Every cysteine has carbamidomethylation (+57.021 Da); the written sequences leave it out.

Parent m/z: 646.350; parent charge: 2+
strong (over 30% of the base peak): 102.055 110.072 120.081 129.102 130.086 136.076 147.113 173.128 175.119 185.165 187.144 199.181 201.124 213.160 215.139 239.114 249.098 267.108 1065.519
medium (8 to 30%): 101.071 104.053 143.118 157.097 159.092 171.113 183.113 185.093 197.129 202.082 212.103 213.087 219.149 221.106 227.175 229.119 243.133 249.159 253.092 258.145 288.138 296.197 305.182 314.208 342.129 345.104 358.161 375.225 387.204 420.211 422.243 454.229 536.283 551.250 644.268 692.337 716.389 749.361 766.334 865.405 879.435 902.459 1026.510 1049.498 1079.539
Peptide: LVTLVDNDFQK
Reliability: 0.90
Mods: none
Formula: C58H94N14O19
Calculated monoisotopic mass: 1290.6820 Da
Intensity explained: 33%
Bonds covered: 6 of 10
Annotated peaks: 101.071 [immonium Q], 120.081 [immonium F], 129.102 [y_1-H2O], 130.086 [y_1-NH3], 147.113 [y_1], 185.165 [a_2], 213.160 [b_2], 258.145 [y_2-NH3], 296.197 [b_3-H2O], 314.208 [b_3], 345.104 [DND internal], 422.243 [y_3], 766.334 [y_6], 865.405 [y_7], 1079.539 [y_9]
Likely interfering peptide: LYDHDTVSPDELMDSAK/3 at m/z 645.96, with 305.182 [y_3], 420.211 [y_4], 551.250 [y_5], 644.268 [b_5]

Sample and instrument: Species listed for the study: Caenorhabditis elegans and Homo sapiens. Cleavage enzyme: trypsin. The instrument was Q Exactive HF, and the fragmentation method was HCD.